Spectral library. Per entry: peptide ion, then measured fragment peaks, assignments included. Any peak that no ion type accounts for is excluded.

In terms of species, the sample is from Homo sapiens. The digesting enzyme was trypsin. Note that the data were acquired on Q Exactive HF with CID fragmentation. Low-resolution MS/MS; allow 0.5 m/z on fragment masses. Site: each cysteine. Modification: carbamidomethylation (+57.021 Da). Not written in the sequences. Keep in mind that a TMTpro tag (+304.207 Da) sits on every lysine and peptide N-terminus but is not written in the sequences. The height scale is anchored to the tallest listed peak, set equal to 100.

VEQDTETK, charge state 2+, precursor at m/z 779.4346
376.22[48][a1+] 404.23[79][b1+] 451.34[69][y1+] 533.32[59][b2+]
552.32[85][y2+] 661.27[21][b3+] 681.34[17][y3+] 770.48[100][precursor-H2O++]
877.38[20][b5+] 897.41[28][y5+] 1006.48[68][b6+] 1007.44[19][b6+ isotope]
1008.48[20][y6-NH3+] 1025.52[42][y6+] 1136.49[18][y7-H2O+] 1154.56[83][y7+]
1155.52[23][y7+ isotope]
Assignment confidence: 0.98

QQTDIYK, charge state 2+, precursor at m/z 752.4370
433.21[18][b1+] 451.34[35][y1+] 614.41[32][y2+] 727.46[43][y3+]
743.81[100][precursor-H2O++] 777.50[17][b4+] 890.43[16][b5+] 1053.59[28][b6+]
1054.50[16][b6+ isotope] 1071.61[21][y6+]
Assignment confidence: 0.98

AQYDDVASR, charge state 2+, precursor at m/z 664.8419
376.28[12][b1+] 432.26[88][y4+] 433.25[9][y4+ isotope] 504.31[11][b2+]
547.31[67][y5+] 548.25[8][y5+ isotope] 655.78[28][precursor-H2O++] 782.41[63][b4+]
783.42[9][b4+ isotope] 825.37[8][y7+] 897.38[100][b5+] 898.34[17][b5+ isotope]
953.42[12][y8+] 996.43[13][b6+] 1067.49[11][b7+] 1154.54[8][b8+]
1155.55[5][b8+ isotope]
Assignment confidence: 0.99

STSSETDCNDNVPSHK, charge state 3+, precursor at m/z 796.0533
294.74[6][y2++] 386.93[32][y4++] 436.54[5][y5++] 451.33[21][y1+]
493.39[9][b2+ or y6++] 580.32[6][b3+] 588.38[10][y2+] 667.37[8][b4+]
675.39[6][y3+] 688.06[17][y9++] 701.55[5][b10++] 754.44[5][y4-H2O+]
768.32[7][a5+] 772.47[100][y4+] 773.44[51][y4+ isotope] 778.42[29][b5-H2O+]
808.17[15][b12++] 897.40[10][b6+] 898.43[7][b6+ isotope] 1012.47[19][b7+]
1013.47[11][b7+ isotope] 1401.57[5][b10+] 1614.69[9][b12+]
Assignment confidence: 0.99

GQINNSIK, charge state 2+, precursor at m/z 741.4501
362.25[14][b1+] 451.34[100][y1+] 490.32[29][b2+] 564.40[25][y2+]
575.40[13][a3+] 603.41[41][b3+] 651.46[31][y3+] 717.42[27][b4+]
718.58[13][b4+ isotope] 732.39[34][precursor-H2O++] 765.49[21][y4+] 831.50[28][b5+]
879.53[52][y5+] 918.48[34][b6+] 992.63[24][y6+] 1013.55[27][b7-H2O+]
1031.63[87][b7+] 1032.76[48][b7+ isotope]
Assignment confidence: 0.99